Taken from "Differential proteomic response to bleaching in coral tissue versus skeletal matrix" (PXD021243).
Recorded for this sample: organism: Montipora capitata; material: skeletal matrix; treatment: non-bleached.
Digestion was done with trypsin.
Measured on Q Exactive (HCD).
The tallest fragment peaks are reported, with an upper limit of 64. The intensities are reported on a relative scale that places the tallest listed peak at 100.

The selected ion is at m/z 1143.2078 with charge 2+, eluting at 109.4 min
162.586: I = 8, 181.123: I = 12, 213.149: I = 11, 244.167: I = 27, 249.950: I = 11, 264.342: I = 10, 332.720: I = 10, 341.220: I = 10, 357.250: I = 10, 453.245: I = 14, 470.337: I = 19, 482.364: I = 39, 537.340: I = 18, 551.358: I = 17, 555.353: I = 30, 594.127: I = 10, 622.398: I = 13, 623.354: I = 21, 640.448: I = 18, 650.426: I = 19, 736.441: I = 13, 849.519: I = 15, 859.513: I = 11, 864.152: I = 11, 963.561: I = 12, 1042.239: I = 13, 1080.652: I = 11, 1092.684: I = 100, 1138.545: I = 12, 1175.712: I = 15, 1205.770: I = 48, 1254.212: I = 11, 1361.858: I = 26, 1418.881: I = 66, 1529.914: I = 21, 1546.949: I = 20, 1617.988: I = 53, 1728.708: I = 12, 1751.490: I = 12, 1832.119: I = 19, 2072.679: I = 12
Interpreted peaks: y2+ +PK 244.17, y3+ +L 357.25, y4+ +L 470.34, y6+ +AV 640.45, y10+ 1092.68, y11+ +L 1205.77, y13+ +GV 1361.86, y14+ +G 1418.88, y15+ +Q 1546.95, y16+ +A 1617.99, y18+ +TI 1832.12, b4+ 341.22, b6+ +IT 555.35, b12+ 1080.65, y15-NH3+ 1529.91, b6-H2O+ 537.34, b7-H2O+ 650.43, b9-H2O+ 849.52, b11-H2O+ 963.56, b13-H2O+ 1175.71, internal-PNIQ 453.25, internal-PNIQAV 623.35
Putative peptide: LLGGITIAQGGVLPNIQAVLLPK
Estimated probability: 99%
Close rivals: -
Mods: none | Molecular formula: C106H185N27O28 | Calculated monoisotopic mass: 2284.3882 Da | Explained intensity: 71% | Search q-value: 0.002 | Order taken from the database: L1-G4, G11-V12, P14-Q17, A18-V19, P22-K23